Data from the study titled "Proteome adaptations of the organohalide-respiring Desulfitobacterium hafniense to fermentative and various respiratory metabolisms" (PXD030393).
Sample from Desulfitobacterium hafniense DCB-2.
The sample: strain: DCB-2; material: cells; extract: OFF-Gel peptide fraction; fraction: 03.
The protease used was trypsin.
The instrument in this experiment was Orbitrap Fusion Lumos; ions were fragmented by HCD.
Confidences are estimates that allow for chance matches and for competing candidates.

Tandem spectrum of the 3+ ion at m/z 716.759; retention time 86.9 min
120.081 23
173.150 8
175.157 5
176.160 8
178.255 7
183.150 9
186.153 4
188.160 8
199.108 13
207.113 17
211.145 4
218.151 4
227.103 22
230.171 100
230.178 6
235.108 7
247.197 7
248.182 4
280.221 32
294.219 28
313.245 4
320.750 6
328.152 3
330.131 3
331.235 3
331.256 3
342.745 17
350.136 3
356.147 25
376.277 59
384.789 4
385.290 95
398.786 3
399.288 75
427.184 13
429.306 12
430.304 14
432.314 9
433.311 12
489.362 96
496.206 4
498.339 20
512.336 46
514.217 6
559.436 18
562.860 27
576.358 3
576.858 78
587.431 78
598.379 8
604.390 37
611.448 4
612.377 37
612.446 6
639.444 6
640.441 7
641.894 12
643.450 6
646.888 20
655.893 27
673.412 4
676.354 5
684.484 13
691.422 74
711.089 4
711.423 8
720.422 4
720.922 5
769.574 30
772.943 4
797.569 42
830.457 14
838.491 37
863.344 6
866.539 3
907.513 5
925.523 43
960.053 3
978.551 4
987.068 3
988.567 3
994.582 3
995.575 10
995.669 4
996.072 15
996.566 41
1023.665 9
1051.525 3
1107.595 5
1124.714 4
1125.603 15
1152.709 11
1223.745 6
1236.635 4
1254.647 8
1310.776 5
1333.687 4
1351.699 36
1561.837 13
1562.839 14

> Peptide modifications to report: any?
Yes - a TMT 6/10/11-plex tag on the N-terminus, a TMT 6/10/11-plex tag on K1 and a TMT 6/10/11-plex tag on K13.

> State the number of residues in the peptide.
The peptide is 13 residues long.

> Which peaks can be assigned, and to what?
376.277 -> y1 +K[TMT6plex] | 489.362 -> y2 +L | 604.390 -> y3 +D | 691.422 -> y4 +S | 838.491 -> y5 +F | 925.523 -> y6 +S | 996.566 -> y7 +A | 1125.603 -> y8 +E | 1254.647 -> y9 +E | 1351.699 -> y10 +P | 676.354 -> y10²⁺ | 1561.837 -> y12 +PI | 587.431 -> b1 +[TMT6plex]-K[TMT6plex] | 294.219 -> b1²⁺ | 684.484 -> b2 +P | 342.745 -> b2²⁺ | 797.569 -> b3 +I | 399.288 -> b3²⁺ | 1023.665 -> b5 +PE | 512.336 -> b5²⁺ | 1152.709 -> b6 +E | 576.858 -> b6²⁺ | 1223.745 -> b7 +A | 612.377 -> b7²⁺ | 1310.776 -> b8 +S | 655.893 -> b8²⁺ | 772.943 -> b10²⁺ +FS | 830.457 -> b11²⁺ +D | 673.412 -> y4-H2O | 907.513 -> y6-H2O | 978.551 -> y7-H2O | 1107.595 -> y8-H2O | 1236.635 -> y9-H2O | 1333.687 -> y10-H2O | 646.888 -> b8-H2O²⁺ | 720.422 -> b9-H2O²⁺ | 559.436 -> a1 | 769.574 -> a3 | 995.669 -> a5 | 1124.714 -> a6 | 711.089 -> precursor-NH3³⁺ | 183.150 -> int(PI-CO) | 199.108 -> int(PE-CO) | 207.113 -> int(SF-CO) | 211.145 -> int(PI) | 227.103 -> int(PE) | 235.108 -> int(SF) | 330.131 -> int(EEA) | 350.136 -> int(FSD) | 356.147 -> int(PEE) | 427.184 -> int(PEEA) | 514.217 -> int(PEEAS) | 120.081 -> immonium F | 230.171 -> cleaved tag | 711.423 -> precursor-NH3³⁺ iso1 | 720.922 -> b9-H2O²⁺ iso1 | 1562.839 -> y12 iso1

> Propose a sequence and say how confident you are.
1) [TMT6plex]-K[TMT6plex]PIPEEASFSDLK[TMT6plex] (firm)

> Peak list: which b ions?
b1, b2, b3, b5, b6, b7, b8, b10 and b11.

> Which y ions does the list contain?
y1, y2, y3, y4, y5, y6, y7, y8, y9, y10 and y12.

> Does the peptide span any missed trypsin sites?
No site was missed.

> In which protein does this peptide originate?
DUF1573 domain-containing protein (Dhaf_0391, B8G1T5), residues 57 to 69.